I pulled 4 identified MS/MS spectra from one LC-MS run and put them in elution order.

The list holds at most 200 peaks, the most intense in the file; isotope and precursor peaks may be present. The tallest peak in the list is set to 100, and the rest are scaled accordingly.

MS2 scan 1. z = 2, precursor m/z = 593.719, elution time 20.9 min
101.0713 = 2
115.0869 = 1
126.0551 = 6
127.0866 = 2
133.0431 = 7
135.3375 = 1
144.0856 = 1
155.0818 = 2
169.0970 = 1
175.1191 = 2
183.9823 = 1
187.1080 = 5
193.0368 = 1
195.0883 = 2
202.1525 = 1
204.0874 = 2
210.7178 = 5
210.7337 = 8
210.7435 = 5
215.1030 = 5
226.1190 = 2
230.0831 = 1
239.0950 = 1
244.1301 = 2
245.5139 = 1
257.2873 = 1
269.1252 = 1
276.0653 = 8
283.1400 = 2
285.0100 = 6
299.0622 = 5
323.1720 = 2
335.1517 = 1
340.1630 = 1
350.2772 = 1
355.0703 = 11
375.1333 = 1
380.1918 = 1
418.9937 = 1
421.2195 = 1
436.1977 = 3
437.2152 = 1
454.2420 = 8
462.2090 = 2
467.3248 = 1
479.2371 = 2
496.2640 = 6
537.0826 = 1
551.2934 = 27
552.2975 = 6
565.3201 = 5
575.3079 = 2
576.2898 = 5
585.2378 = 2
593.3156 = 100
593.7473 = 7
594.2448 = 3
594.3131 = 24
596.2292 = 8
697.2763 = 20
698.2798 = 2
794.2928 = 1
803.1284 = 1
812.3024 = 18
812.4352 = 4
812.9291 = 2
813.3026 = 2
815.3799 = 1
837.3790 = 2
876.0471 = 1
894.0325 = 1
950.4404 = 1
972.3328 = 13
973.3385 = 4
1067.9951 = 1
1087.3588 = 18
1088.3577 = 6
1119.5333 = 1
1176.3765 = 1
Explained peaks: y1 (175.1191); y2 (335.1517); y3 (436.1977); y4 (596.2292); y5 (697.2763); y6 (812.3024); y7 (972.3328); y8 (1087.3588); b2 (215.1030); b3 (375.1333); y6-H2O (794.2928); a2 (187.1080); imm. C(cam) (133.0431); y5 isotope (698.2798); y6 isotope (813.3026); y7 isotope (973.3385); y8 isotope (1088.3577)
Proposed peptide: VDC(cam)N(deam)TC(cam)TC(cam)R [near certain, 99%]
Theoretical neutral mass: 1185.4213 Da | Source protein: Mucin-5B (MUC5B, Q9HC84) | Residues: 872-880 | Taxon: Homo sapiens | Observed mass: 1185.423 Da

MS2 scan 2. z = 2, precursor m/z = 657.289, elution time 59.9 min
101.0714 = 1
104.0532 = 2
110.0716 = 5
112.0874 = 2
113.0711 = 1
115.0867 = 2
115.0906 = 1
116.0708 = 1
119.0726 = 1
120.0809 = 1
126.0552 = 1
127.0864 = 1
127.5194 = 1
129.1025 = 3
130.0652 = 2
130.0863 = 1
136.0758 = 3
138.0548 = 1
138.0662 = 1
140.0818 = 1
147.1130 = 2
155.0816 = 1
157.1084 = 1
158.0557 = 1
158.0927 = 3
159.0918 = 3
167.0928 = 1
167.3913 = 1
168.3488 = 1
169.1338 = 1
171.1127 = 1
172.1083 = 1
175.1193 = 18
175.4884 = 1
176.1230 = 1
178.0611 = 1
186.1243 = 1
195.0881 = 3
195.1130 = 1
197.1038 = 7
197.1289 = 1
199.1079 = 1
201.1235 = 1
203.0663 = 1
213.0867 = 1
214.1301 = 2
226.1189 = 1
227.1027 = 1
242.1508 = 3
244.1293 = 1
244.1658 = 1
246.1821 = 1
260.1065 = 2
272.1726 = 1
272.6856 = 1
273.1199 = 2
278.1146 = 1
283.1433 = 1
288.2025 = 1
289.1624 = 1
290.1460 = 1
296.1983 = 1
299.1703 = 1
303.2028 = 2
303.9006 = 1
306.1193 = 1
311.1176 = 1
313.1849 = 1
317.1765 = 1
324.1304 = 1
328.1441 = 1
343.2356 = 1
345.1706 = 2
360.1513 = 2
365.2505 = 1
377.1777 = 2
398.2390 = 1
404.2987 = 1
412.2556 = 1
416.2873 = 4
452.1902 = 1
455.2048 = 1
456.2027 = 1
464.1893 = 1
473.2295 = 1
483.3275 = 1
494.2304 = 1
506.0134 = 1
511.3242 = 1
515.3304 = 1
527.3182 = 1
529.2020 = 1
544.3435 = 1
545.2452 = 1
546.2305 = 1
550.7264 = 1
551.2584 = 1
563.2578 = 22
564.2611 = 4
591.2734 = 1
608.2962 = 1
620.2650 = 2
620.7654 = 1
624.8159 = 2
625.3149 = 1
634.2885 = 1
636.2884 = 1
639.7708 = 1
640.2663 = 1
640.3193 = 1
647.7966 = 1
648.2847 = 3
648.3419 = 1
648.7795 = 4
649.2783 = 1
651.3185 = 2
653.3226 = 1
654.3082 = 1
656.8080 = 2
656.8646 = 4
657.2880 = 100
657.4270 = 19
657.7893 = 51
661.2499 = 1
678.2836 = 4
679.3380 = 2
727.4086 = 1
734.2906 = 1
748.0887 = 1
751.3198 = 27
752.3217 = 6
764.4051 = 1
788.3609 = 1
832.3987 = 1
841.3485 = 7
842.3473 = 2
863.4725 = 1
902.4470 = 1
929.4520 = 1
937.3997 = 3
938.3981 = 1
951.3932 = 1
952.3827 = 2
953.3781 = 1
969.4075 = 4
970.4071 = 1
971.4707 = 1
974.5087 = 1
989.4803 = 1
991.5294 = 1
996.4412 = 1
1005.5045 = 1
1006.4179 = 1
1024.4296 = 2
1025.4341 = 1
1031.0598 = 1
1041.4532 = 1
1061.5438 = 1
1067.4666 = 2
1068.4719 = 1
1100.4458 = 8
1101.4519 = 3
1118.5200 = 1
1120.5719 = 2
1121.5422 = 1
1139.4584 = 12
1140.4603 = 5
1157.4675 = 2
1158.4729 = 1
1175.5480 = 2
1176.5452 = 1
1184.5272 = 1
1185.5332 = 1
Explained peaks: y1 (175.1193); y2 (290.1460); y3 (377.1777); y4 (563.2578); y5 (678.2836); y6 (841.3485); y7 (969.4075); y8 (1100.4458); y8^2 (550.7264); b2 (214.1301); b3 (345.1706); b4 (473.2295); b5 (636.2884); b6 (751.3198); b7 (937.3997); b8 (1024.4296); b9 (1139.4584); y1-H2O (157.1084); y1-NH3 (158.0927); y2-NH3 (273.1199); y3-NH3 (360.1513); y4-H2O (545.2452); y4-NH3 (546.2305); y7-H2O (951.3932); y7-NH3 (952.3827); y9-NH3^2 (620.2650); b2-NH3 (197.1038); b3-NH3 (328.1441); b4-NH3 (456.2027); b6-NH3 (734.2906); b8-H2O (1006.4179); a3 (317.1765); a5 (608.2962); a8 (996.4412); p-H2O^2 (648.2847); p-NH3^2 (648.7795); p^2 (657.2880); internal SD (203.0663); internal MQ (260.1065); imm. Q (101.0714); imm. M (104.0532); imm. R-NH3 (112.0874); imm. Y (136.0758); imm. W (159.0918); y1 isotope (176.1230); y4 isotope (564.2611); y9-NH3^2 isotope (620.7654); p-NH3^2 isotope (649.2783); p^2 isotope (657.7893); b6 isotope (752.3217); y6 isotope (842.3473); b7 isotope (938.3981); y7-NH3 isotope (953.3781); y7 isotope (970.4071); b8 isotope (1025.4341); y8 isotope (1101.4519); b9 isotope (1140.4603)
Proposed peptide: GRMQYDWSDR [near certain, 99%]
Theoretical neutral mass: 1312.5619 Da | Source protein: Periplakin (PPL, O60437) | Residues: 235-244 | Taxon: Homo sapiens | Observed mass: 1312.563 Da

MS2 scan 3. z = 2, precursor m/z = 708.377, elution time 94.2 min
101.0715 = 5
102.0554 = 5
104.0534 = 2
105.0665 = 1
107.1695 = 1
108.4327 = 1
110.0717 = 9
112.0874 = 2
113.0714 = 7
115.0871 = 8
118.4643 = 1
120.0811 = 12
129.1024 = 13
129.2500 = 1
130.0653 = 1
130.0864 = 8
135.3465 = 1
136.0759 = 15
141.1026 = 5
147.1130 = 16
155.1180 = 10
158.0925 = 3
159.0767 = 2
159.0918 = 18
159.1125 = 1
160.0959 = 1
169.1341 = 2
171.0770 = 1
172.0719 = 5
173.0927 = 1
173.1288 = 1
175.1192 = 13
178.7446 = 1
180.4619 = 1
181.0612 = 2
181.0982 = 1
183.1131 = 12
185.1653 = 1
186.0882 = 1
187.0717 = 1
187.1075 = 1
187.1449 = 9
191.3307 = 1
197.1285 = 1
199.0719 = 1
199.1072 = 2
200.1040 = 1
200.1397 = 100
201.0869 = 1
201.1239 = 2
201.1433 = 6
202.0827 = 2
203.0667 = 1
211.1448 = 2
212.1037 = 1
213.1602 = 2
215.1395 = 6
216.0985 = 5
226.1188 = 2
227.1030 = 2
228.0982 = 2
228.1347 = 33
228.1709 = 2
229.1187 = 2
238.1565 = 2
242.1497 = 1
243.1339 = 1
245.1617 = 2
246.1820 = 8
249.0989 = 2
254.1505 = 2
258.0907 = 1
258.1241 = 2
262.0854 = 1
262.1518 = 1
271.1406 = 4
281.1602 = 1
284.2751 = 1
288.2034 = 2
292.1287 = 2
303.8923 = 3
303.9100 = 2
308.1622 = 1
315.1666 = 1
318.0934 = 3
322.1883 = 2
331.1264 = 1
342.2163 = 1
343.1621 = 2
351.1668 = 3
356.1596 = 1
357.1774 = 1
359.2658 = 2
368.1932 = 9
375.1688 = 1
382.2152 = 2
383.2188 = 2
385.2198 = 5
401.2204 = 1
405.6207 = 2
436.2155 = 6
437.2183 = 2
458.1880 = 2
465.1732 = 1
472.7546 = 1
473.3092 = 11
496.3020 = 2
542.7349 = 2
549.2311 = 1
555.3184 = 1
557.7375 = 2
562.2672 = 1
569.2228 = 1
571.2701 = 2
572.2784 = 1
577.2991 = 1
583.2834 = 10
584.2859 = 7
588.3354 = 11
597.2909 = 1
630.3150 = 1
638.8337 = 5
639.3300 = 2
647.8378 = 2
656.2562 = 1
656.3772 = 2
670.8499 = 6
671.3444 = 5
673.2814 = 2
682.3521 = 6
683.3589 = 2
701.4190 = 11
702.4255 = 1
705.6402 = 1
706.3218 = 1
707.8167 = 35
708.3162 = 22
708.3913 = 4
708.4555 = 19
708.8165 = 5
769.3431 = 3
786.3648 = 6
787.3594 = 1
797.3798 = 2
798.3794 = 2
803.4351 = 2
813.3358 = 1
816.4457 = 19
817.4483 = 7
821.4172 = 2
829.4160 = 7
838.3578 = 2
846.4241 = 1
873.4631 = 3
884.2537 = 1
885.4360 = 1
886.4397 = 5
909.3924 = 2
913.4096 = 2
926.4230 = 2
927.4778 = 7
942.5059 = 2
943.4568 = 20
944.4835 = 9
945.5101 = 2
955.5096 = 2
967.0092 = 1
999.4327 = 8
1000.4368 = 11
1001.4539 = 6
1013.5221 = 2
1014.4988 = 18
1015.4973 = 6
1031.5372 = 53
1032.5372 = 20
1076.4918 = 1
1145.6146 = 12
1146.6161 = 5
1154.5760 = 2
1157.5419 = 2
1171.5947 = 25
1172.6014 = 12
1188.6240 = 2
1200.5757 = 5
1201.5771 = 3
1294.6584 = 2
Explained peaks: y1 (147.1130); y2 (246.1820); y3 (359.2658); y4 (473.3092); y5 (588.3354); y6 (701.4190); y7 (816.4457); y8^2 (472.7546); y9 (1031.5372); y10 (1188.6240); b2 (228.1347); b3 (385.2198); b8 (943.4568); y1-H2O (129.1024); y1-NH3 (130.0864); y2-H2O (228.1709); y8-NH3 (927.4778); y9-H2O (1013.5221); y10-NH3 (1171.5947); b3-NH3 (368.1932); b5-NH3 (583.2834); b8-NH3 (926.4230); a2 (200.1397); internal IV-CO (185.1653); internal DL-CO (201.1239); internal IV (213.1602); internal SQ (216.0985); internal DL (229.1187); internal SQD (331.1264); internal LDN (343.1621); internal QDL (357.1774); internal DLDN (458.1880); imm. Q (101.0715); a2 isotope (201.1433); b5-NH3 isotope (584.2859); y6 isotope (702.4255); y7 isotope (817.4483); y9 isotope (1032.5372); y10-NH3 isotope (1172.6014)
Proposed peptide: NIR(cit)SQDLDNIVK [near certain, 99%]
Theoretical neutral mass: 1414.7416 Da | Source protein: Sciellin (SCEL, O95171) | Residues: 229-240 | Taxon: Homo sapiens | Observed mass: 1414.739 Da

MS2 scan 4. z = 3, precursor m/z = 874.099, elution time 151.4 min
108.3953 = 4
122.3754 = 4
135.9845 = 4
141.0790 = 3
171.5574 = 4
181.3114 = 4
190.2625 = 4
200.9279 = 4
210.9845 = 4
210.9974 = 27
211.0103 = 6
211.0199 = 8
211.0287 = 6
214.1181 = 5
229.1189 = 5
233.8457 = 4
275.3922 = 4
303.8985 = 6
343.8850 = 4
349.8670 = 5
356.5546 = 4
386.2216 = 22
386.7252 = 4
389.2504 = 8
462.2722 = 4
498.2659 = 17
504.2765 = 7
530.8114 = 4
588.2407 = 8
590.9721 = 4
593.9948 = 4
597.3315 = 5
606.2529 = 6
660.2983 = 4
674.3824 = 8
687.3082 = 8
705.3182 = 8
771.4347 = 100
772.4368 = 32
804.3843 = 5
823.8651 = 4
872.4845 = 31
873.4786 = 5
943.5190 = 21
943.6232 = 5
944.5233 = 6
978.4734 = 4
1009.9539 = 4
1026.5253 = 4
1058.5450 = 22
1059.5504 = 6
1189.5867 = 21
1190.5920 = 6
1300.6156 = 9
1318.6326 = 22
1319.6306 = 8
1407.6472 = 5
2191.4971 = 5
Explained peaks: y3 (389.2504); y4 (504.2765); y6 (674.3824); y7 (771.4347); y7^2 (386.2216); y8 (872.4845); y9 (943.5190); y10 (1058.5450); y11 (1189.5867); y12 (1318.6326); b5 (606.2529); b6 (705.3182); b7 (804.3843); y12-H2O (1300.6156); b5-H2O (588.2407); b6-H2O (687.3082); internal VN (214.1181); internal VE (229.1189); y7^2 isotope (386.7252); y7 isotope (772.4368); y9 isotope (944.5233); y10 isotope (1059.5504); y11 isotope (1190.5920); y12 isotope (1319.6306)
Proposed peptide: EFSNQVVGQVNVEMDATPGIDLTR selected as M+1 [very likely, 90%]
Theoretical neutral mass: 2618.2646 Da | Source protein: Keratin, type I cytoskeletal 13 (KRT13, P13646) | Residues: 249-272 | Taxon: Homo sapiens | Observed mass: 2619.275 Da (M+1 peak)

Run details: This one is from Homo sapiens. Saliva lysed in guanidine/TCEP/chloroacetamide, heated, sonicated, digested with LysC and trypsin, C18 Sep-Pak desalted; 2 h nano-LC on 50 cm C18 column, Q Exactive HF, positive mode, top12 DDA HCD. Sample conditions: material: stimulated saliva; extract: LysC and trypsin digest; method: nano-LC C18 reversed phase, Q Exactive HF, top12 DDA HCD. enzyme=trypsin. Fragmentation was done with HCD.